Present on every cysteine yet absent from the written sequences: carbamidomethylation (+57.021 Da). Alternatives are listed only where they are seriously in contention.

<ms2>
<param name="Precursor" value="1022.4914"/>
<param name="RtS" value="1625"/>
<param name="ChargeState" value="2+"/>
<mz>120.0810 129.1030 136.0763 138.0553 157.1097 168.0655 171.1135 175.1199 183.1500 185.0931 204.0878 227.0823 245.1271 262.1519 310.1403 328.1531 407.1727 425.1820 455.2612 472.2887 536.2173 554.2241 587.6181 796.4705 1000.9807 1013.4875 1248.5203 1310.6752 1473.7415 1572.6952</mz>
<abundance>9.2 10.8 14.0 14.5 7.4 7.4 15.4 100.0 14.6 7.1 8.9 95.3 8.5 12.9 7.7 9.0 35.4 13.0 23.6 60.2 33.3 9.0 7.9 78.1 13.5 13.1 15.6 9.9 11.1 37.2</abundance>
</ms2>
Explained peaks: none
Possible peptides: not identified
Measured neutral mass: 2042.968 Da

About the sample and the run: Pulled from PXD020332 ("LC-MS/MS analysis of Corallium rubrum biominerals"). The sample was taken from Corallium rubrum. The sample: material: axial skeleton; extract: insoluble organic matrix (acetic acid insoluble); setting: aquarium-cultured colonies, 18 °C seawater. Digestion: trypsin. Measured on Q Exactive HF.